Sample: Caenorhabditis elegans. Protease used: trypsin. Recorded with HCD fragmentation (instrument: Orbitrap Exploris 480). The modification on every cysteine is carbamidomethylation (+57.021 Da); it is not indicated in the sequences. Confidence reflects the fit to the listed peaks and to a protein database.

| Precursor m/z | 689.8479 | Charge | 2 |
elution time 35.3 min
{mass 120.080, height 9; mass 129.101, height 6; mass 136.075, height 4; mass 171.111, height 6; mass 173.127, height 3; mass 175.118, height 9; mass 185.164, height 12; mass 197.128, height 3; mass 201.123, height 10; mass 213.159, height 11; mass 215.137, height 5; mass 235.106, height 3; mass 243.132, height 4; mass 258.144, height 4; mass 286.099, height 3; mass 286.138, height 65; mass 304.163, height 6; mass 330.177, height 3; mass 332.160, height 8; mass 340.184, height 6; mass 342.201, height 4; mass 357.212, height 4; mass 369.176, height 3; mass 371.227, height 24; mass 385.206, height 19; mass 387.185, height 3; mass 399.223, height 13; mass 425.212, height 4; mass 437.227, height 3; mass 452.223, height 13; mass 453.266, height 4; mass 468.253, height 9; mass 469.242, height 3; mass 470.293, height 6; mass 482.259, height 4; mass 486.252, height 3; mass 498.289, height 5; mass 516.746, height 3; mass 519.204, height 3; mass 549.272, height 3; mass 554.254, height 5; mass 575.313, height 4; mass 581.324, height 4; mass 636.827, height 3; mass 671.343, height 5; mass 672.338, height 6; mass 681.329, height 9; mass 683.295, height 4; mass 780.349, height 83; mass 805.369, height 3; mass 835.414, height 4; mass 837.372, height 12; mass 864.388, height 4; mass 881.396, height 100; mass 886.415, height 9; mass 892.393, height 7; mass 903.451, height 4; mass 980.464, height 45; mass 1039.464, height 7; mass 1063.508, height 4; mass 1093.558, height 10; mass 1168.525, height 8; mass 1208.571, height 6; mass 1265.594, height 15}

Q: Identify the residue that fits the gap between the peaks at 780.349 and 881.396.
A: The gap is 101.047, which matches threonine (T), residue mass 101.048.

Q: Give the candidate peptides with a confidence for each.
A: IGDLVTPEEYSR, secure, 99%

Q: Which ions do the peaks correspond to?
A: 881.40 y7, 780.35 y6, 286.14 b3, 980.46 y8, 371.23 a4, 385.21 int GDLV, 1265.59 y11, 399.22 b4, 185.16 int LV-CO, 213.16 int LV, 201.12 int VT, 175.12 y1, 681.33 p-NH3++, 470.29 a5, 171.11 b2, 1208.57 y10, 498.29 b5, 554.25 y4, 683.30 y5, 425.21 y3, 258.14 a3, 581.32 b6-H2O, 136.08 imm(Y), 173.13 int VT-CO, 519.20 int PEEY

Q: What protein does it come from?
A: R151.8A protein (R151.8A, G5EG26), residues 64 to 75.